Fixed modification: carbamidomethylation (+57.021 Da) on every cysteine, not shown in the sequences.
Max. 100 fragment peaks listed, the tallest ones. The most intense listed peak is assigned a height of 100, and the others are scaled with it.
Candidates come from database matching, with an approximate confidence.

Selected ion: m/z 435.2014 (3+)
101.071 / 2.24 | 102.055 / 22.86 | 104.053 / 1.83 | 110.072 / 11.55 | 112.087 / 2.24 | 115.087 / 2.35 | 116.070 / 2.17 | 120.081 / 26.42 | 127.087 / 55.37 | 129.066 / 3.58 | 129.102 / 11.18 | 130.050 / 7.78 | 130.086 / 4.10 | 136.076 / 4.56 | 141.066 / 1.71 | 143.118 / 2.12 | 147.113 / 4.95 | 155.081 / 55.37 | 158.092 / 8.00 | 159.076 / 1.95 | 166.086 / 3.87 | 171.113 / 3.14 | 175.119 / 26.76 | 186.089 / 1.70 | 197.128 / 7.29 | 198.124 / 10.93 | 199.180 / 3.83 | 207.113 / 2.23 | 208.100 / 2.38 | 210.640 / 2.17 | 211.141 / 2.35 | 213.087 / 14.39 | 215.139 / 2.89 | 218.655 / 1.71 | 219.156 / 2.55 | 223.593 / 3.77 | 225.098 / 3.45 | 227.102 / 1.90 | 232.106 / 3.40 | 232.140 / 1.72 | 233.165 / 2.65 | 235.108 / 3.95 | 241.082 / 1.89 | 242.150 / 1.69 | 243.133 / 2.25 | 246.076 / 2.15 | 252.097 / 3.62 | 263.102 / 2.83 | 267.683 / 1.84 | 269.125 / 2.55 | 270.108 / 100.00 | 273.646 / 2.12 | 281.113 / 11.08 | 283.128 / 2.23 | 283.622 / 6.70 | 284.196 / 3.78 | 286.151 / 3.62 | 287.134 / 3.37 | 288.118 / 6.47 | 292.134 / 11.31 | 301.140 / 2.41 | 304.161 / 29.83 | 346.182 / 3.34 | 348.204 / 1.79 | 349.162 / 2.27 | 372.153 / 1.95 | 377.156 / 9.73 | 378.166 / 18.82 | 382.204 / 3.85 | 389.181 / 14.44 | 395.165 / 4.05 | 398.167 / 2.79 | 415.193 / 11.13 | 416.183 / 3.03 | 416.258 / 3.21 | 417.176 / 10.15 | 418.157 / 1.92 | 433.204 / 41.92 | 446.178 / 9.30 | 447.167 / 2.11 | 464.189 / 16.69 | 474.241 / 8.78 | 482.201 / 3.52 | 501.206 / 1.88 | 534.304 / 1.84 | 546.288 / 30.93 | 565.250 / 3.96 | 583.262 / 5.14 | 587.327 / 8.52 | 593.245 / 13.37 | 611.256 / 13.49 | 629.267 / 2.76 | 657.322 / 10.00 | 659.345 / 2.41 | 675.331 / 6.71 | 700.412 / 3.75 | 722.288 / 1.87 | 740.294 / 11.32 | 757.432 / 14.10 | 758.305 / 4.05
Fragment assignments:
| m/z | ion |
|---|---|
| 433.204 | y3 |
| 546.288 | y4 |
| 304.161 | y2 |
| 175.119 | y1 |
| 120.081 | Imm-F |
| 102.055 | a1 |
| 464.189 | b4-H2O |
| 611.256 | b5-H2O |
| 110.072 | Imm-H |
| 740.294 | b6-H2O |
| 415.193 | y3-H2O |
| 657.322 | y5-H2O |
| 377.156 | b3-H2O |
| 158.092 | y1-NH3 |
| 675.331 | y5 |
| 758.305 | b6 |
| 395.165 | b3 |
| 565.250 | b9++ |
| 286.151 | y2-H2O |
| 482.201 | b4 |
| 287.134 | y2-NH3 |
| 416.183 | y3-NH3 |
| 629.267 | b5 |
| 208.100 | y3-H2O++ |
| 112.087 | Imm-R-NH3 |
| 101.071 | Imm-Q |
| 273.646 | y4++ |
| 241.082 | b2-NH3 |
| 501.206 | int HSFE |
Best match: EQHSFELEER (99%)
PTMs: none
Formula: C55H82N16O21
Calculated monoisotopic mass: 1302.5840 Da
Matched intensity: 37%
Backbone bonds with an ion: 7 of 9
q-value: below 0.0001
Protein's organism: Mus musculus
Measured neutral mass: 1302.582 Da
Probable co-eluting peptide: IGLIQGNR, 2+, precursor 435.76. Ions: b2 171.113, b3 284.196, y3 346.182, y4 474.241, y5 587.327, y6 700.412, y7 757.432

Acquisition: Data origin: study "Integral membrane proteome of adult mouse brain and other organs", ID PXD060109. Taxon: Mus musculus. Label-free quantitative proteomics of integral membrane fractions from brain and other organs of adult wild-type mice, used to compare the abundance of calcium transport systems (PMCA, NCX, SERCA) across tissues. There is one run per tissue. The sample: genotype: wild type; material: heart; extract: integral membrane fraction (carbonate-extracted); time: adult. Proteolytic enzyme: trypsin.